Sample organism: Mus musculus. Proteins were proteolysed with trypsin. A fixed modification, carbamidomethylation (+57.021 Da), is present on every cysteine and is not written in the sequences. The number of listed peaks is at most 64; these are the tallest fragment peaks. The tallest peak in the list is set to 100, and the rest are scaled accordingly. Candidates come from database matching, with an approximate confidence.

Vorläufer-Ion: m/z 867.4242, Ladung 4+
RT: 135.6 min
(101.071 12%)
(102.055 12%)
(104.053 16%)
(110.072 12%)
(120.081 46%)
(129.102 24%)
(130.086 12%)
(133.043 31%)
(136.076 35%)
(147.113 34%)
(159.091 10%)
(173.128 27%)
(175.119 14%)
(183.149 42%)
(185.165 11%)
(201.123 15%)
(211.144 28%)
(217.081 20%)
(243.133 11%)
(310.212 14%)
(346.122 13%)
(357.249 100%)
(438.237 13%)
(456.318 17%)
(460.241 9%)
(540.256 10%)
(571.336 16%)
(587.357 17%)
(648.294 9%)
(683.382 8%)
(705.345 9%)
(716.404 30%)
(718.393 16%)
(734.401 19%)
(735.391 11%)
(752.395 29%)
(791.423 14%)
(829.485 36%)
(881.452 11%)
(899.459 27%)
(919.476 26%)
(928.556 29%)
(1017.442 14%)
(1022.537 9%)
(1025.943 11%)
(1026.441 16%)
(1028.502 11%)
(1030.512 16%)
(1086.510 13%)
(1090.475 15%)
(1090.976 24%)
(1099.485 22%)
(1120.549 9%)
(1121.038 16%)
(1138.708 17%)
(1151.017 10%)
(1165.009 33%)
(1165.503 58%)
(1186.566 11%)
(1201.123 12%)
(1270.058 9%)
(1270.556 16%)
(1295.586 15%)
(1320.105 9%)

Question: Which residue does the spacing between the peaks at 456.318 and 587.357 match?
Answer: For a gap of 131.039, the match is methionine (M), with residue mass 131.040.

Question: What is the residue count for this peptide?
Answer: 30 residues long.

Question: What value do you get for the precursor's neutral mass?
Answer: 3465.668 Da, where the mass equals 4 times (m/z − 1.00728).

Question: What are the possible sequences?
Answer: RPGLFYGQCSEICGSNHSFMPIVLEMVPLK
Conf.: secure

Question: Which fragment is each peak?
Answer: 357.249 -> y3; 1165.503 -> b20++ isotope; 120.081 -> immonium F; 183.149 -> PI-CO internal; 829.485 -> y7; 136.076 -> immonium Y; 147.113 -> y1; 1165.009 -> b20++; 133.043 -> immonium C(cam); 716.404 -> y6; 928.556 -> y8; 211.144 -> PI internal; 919.476 -> b8; 129.102 -> y1-H2O; 1090.976 -> b19-NH3++; 1099.485 -> b19++; 217.081 -> SE internal; 734.401 -> b6; 587.357 -> y5; 1138.708 -> y10; 456.318 -> y4; 571.336 -> b5; 104.053 -> immonium M; 1270.556 -> b22++ isotope; 1026.441 -> b18++ isotope; 1295.586 -> b11; 1090.475 -> b19-H2O++; 310.212 -> PIV internal; 1017.442 -> b18-NH3++; 791.423 -> b7; 101.071 -> immonium Q; 110.072 -> immonium H; 102.055 -> immonium E; 130.086 -> y1-NH3; 243.133 -> EI internal; 1025.943 -> b18++; 540.256 -> b9++; 648.294 -> b11++; 460.241 -> b8++; 1270.058 -> b22++; 683.382 -> PIVLEM internal

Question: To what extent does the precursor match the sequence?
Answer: Taking 867.4249 as the calculated m/z, the error equals -0.8 ppm.

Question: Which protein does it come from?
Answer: Cytochrome c oxidase subunit 2 (Mtco2, P00405), residues 188 to 217 (shared; other genes: 1).